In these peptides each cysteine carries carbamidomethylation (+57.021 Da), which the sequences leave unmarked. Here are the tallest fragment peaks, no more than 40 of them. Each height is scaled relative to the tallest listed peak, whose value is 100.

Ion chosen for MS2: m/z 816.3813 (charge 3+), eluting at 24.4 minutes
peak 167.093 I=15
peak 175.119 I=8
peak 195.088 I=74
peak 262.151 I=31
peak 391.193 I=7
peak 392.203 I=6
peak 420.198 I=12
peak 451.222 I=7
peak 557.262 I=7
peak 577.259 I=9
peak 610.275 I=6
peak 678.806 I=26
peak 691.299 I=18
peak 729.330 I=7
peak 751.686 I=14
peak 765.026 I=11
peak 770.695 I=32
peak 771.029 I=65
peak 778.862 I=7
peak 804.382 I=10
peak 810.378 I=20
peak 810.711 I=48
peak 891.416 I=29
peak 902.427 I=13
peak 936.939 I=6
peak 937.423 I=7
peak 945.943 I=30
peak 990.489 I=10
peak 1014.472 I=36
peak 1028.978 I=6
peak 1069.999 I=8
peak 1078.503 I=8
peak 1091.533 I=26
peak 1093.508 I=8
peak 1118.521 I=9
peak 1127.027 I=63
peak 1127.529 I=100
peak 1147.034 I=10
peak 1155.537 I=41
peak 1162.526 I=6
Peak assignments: y1 +R = 175.119; y2 +S = 262.151; y3 +E = 391.193; y5 +GE = 577.259; y6 +N = 691.299; y7 +L = 804.382; y8 +S = 891.416; y9 +V = 990.489; y10 +T = 1091.533; y16 2+ = 902.427; y17 2+ +S = 945.943; y18 2+ +H = 1014.472; y19 2+ +Q = 1078.503; y20 2+ +P = 1127.027; y20 3+ = 751.686; y21 2+ +G = 1155.537; y21 3+ = 770.695; b2 +HG = 195.088; b4 +PQ = 420.198; b5 +H = 557.262; b8 2+ +STR = 451.222; b10 +PE = 1127.529; b12 2+ +ND = 678.806; b13 2+ +T = 729.330; b14 2+ +V = 778.862; b19 2+ = 1028.978; y17-H2O 2+ = 936.939; y17-NH3 2+ = 937.423; y20-NH3 2+ = 1118.521; y21-NH3 2+ = 1147.034; a2 = 167.093; a4 = 392.203; parent-H2O 3+ = 810.378; parent-NH3 3+ = 810.711; y21 3+ M+1 = 771.029
Plausible peptides: {"HGPQHSTRPENDTVSLNGEESR": "secure, 99%"}
Modified residues: none
Molecular formula: C98H155N35O39
Calculated mass: 2446.1221 Da
Error: -0.0 ppm
Explained intensity: 95%
Backbone bonds with an ion: 17 of 21
Measured neutral mass: 2446.122 Da
Order not fixed by the main ion series: T7-R8, P9-E10, N11-D12, G18-E19

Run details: Protease: trypsin. The spectra were recorded on Orbitrap Fusion.